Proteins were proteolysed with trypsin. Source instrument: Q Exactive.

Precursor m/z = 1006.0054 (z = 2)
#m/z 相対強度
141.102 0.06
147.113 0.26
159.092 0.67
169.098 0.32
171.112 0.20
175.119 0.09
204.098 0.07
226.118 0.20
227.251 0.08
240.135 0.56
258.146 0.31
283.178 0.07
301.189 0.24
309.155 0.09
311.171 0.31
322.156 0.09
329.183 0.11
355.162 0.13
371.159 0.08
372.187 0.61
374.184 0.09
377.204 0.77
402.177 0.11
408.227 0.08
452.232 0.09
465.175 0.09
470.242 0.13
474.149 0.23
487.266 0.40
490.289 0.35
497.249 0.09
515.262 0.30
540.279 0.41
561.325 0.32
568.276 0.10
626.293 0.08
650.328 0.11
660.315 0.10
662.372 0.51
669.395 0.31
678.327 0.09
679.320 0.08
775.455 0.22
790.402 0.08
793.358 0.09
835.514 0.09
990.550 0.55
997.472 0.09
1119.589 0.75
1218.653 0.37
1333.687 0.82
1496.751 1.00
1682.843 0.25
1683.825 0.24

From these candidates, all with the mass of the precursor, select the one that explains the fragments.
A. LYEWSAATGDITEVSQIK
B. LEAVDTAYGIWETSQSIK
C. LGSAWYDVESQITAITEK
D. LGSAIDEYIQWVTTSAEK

Which one? C, LGSAWYDVESQITAITEK.

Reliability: firm
Ions assigned:
y1: 147.113
y3: 377.204
y4: 490.289
y5: 561.325
y6: 662.372
y7: 775.455
y9: 990.550
y10: 1119.589
y11: 1218.653
y12: 1333.687
y13: 1496.751
y14: 1682.843
b2: 171.112
b3: 258.146
b4: 329.183
b5: 515.262
b6: 678.327
b7: 793.358
y9-NH3++: 487.266
b3-H2O: 240.135
b4-H2O: 311.171
b5-H2O: 497.249
b6-H2O: 660.315
a4: 301.189
a6: 650.328
internal-GSAW: 402.177
internal-WYD: 465.175
imm(W): 159.092